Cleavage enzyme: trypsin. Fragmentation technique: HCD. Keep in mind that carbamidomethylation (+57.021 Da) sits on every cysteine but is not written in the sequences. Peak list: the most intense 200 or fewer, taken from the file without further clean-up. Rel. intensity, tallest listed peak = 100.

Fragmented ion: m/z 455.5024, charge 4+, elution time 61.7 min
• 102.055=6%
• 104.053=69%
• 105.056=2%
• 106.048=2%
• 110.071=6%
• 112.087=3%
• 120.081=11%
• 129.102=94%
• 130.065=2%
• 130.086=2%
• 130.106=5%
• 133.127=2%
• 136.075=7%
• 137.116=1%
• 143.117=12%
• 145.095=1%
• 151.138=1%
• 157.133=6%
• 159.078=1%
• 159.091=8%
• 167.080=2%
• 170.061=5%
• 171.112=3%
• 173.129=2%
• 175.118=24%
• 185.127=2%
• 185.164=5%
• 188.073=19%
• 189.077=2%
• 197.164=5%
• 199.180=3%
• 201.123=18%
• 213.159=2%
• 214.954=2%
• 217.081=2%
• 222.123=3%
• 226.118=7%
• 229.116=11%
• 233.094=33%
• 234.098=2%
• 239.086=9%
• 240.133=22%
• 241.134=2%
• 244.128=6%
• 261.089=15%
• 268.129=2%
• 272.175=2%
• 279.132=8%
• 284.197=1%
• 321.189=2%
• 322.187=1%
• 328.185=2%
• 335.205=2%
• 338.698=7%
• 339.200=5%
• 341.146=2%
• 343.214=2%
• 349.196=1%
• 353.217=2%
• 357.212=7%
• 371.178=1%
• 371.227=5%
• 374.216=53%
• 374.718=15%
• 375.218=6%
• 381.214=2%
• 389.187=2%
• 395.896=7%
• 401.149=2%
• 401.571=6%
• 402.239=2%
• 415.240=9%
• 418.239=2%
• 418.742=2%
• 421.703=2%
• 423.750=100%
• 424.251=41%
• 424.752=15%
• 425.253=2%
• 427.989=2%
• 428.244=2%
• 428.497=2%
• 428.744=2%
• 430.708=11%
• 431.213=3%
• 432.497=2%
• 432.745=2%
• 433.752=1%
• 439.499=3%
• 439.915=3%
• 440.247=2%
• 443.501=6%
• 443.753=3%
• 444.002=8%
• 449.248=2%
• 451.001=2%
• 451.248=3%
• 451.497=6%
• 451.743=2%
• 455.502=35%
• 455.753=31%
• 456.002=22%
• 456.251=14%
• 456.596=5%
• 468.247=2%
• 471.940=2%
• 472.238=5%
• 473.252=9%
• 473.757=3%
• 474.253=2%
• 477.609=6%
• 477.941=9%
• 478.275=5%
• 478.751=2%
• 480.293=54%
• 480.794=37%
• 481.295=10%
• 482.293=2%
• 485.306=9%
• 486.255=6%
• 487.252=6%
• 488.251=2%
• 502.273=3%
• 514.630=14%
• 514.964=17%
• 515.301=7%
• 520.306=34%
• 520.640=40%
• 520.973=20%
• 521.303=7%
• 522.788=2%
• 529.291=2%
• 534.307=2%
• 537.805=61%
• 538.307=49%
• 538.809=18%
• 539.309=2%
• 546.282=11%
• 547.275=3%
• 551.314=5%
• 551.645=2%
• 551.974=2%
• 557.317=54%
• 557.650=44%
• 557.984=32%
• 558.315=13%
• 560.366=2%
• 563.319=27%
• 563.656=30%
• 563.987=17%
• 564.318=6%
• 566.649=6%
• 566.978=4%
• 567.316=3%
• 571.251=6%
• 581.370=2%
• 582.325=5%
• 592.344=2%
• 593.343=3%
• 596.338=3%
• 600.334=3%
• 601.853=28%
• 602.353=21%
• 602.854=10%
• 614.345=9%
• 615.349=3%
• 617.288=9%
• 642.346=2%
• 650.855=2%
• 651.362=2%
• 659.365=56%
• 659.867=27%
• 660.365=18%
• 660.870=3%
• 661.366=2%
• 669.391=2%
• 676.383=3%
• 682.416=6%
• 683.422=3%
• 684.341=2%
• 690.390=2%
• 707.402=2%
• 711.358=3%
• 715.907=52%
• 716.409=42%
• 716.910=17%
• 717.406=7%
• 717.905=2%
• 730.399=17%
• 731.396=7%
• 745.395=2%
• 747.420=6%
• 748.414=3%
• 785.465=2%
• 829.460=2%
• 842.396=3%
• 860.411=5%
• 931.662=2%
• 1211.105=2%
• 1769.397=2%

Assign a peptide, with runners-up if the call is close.
MEKLDKDIVALMTRR
Probability correct: 99%

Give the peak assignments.
y7++ (423.750), imm M (104.053), y9++ (537.805), y11++ (659.365), y8++ (480.293), y6++ (374.216), y12++ (715.907), y9++ M+1 (538.307), y12++ M+1 (716.409), y7++ M+1 (424.251), y13+++ M+1 (520.640), y8++ M+1 (480.794), precursor++++ (455.502), y13+++ (520.306), a2+ (233.094), precursor++++ M+1 (455.753), y14+++ M+1 (563.656), y10++ (601.853), y14+++ (563.319), y11++ M+1 (659.867), y1+ (175.118), precursor++++ M+2 (456.002), y10++ M+1 (602.353), y13+++ M+2 (520.973), LD-CO internal (201.123), y11++ M+2 (660.365), y9++ M+2 (538.809), y14+++ M+2 (563.987), y6-NH3+ (730.399), y12++ M+2 (716.910), b2+ (261.089), y6++ M+1 (374.718), y7++ M+2 (424.752), precursor++++ M+3 (456.251), VA-CO internal (143.117), y4-NH3+ (546.282), b7++ (430.708), LD internal (229.116), y8++ M+2 (481.295), y10++ M+2 (602.854), y3-NH3+ (415.240), b5+ (617.288), KLDK internal (485.306), y12+++ M+1 (477.941), y13+++ M+3 (521.303), y12++ M+3 (717.406), y5++ (338.698), KLD internal (357.212), y6-NH3+ M+1 (731.396), y12+++ (477.609), precursor-NH3++++ M+1 (451.497), y10+++ (401.571), b8++ (487.252), y6+ (747.420), y14+++ M+3 (564.318), DK internal (244.128), imm E (102.055), EKLD internal (486.255), y6++ M+2 (375.218), AL-CO internal (157.133), y5++ M+1 (339.200), IV-CO internal (185.164), LDKD internal (472.238), EKL internal (371.227), y12+++ M+2 (478.275), b7+ (860.411), precursor-NH3++++ (451.248), y10-NH3++ (593.343), y11+++ (439.915), y5+ (676.383), b7-H2O+ (842.396), VA internal (171.112), b7++ M+1 (431.213), b4+ (502.273), y11++ M+3 (660.870), imm R-NH3 (112.087), DIV internal (328.185), y11+++ M+1 (440.247), b7-H2O++ (421.703), y7++ M+3 (425.253), EKL-H2O internal (353.217), AL internal (185.127), y9++ M+3 (539.309), precursor-H2O++++ (451.001), y7-NH3+ (829.460), b3+ (389.187), y11-NH3++ M+1 (651.362), y12-NH3++ (707.402), b6+ (745.395), a2+ M+1 (234.098), IV internal (213.159), y11-NH3++ (650.855), y9-NH3++ (529.291), imm M M+1 (105.056), IVA internal (284.197)

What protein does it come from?
DNA topoisomerase 2-beta (TOP2B, Q02880), residues 249 to 263.

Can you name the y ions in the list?
y1, y5, y6, y7, y8, y9, y10, y11, y12, y13 and y14.

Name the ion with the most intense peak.
The peak at m/z 423.750 is assigned to y7++, which represents the last 7 residues (VALMTRR), charge 2+.

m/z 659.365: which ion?
Peak at m/z 659.365, assigned y11++: the last 11 residues (DKDIVALMTRR), charge 2+.